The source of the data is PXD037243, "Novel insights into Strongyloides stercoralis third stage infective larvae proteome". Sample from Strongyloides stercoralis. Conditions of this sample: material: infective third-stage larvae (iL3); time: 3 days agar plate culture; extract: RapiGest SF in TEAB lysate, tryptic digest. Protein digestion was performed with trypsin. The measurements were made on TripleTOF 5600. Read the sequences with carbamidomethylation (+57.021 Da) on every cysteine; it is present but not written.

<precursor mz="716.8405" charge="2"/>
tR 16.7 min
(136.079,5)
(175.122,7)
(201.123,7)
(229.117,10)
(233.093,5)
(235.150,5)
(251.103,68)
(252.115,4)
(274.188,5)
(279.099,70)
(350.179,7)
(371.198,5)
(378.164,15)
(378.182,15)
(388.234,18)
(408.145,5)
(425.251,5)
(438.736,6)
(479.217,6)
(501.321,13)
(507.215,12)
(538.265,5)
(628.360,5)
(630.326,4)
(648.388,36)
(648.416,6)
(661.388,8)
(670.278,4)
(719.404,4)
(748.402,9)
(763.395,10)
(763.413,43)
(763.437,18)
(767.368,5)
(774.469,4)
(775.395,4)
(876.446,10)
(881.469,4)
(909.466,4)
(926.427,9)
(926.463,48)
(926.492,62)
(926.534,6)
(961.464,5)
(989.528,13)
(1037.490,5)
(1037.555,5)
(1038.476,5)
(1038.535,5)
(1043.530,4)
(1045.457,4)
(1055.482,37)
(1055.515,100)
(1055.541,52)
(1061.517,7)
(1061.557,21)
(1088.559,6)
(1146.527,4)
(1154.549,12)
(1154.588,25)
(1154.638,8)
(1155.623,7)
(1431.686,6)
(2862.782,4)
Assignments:
ion	m/z
y1	175.122
y2	274.188
y3	388.234
y4	501.321
y5	648.388
y6	763.413
y7	926.463
y8	1055.515
y9	1154.588
b2	279.099
b3	378.164
b4	507.215
b5	670.278
b8	1045.457
y3-NH3	371.198
y7-NH3	909.466
y8-H2O	1037.490
y8-NH3	1038.476
a2	251.103
a3	350.179
a4	479.217
internal VE-CO	201.123
internal VE	229.117
internal EYD	408.145
imm. Y	136.079
Match: DYVEYDFLNVR
Probability: 99%
Calculated mass: 1431.6670 Da
Mass error: -0.4 ppm
Intensity explained: 56%
Observed mass: 1431.666 Da